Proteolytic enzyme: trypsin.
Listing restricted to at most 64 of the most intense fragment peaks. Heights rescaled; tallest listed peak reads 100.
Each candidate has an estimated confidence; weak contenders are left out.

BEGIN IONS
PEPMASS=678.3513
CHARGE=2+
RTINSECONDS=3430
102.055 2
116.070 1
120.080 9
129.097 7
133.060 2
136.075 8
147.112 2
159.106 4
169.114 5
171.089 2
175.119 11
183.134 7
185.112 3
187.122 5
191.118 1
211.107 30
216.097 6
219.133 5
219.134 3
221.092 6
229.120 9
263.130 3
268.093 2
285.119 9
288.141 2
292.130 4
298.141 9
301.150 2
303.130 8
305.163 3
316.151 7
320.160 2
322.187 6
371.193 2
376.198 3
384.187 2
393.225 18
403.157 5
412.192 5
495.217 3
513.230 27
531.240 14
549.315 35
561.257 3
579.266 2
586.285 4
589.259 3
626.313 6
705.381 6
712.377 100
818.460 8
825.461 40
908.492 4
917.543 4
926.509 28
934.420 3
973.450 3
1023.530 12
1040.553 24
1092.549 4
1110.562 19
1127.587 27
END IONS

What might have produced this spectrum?
- (+42.01)-SVSNTIYGVAFR - 0.99

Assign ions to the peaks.
| m/z | ion |
|---|---|
| 175.12 | y1 |
| 322.19 | y2 |
| 393.23 | y3 |
| 549.32 | y5 |
| 712.38 | y6 |
| 825.46 | y7 |
| 926.51 | y8 |
| 1040.55 | y9 |
| 1127.59 | y10 |
| 229.12 | b2 |
| 316.15 | b3 |
| 531.24 | b5 |
| 305.16 | y2-17 |
| 376.20 | y3-17 |
| 908.49 | y8-18 |
| 1023.53 | y9-17 |
| 1110.56 | y10-17 |
| 211.11 | b2-18 |
| 298.14 | b3-18 |
| 513.23 | b5-18 |
| 626.31 | b6-18 |
| 102.06 | a1 |
| 216.10 | int. NT |
| 221.09 | int. YG |
| 285.12 | int. SNT-18 |
| 301.15 | int. VSN |
| 303.13 | int. SNT |
| 320.16 | int. YGV |
| 120.08 | imm. F |
| 136.08 | imm. Y |

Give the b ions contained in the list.
b2, b3 and b5.